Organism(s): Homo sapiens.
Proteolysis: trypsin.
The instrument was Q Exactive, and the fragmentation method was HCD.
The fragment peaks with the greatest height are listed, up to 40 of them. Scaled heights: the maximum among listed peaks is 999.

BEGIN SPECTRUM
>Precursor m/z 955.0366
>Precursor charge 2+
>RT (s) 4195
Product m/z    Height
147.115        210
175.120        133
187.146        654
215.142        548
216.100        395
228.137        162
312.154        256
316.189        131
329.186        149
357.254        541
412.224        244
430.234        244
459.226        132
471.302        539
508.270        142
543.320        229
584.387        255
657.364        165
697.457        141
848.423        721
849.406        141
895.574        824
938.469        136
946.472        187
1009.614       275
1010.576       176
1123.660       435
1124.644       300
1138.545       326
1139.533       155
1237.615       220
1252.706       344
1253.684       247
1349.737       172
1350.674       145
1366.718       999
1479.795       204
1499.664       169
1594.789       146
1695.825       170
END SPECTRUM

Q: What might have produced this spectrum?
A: TLTNINENNPTLLNPIK
Probability: 99%

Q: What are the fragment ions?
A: 147.115 -> y1 | 187.146 -> a2 | 215.142 -> b2 | 216.100 -> internal TN | 228.137 -> internal NI | 316.189 -> b3 | 329.186 -> internal LTN | 357.254 -> y3 | 412.224 -> b4-H2O | 430.234 -> b4 | 471.302 -> y4 | 543.320 -> b5 | 584.387 -> y5 | 657.364 -> b6 | 895.574 -> y8 | 1009.614 -> y9 | 1123.660 -> y10 | 1252.706 -> y11 | 1349.737 -> y12-NH3

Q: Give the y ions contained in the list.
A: y1, y3, y4, y5, y8, y9, y10 and y11.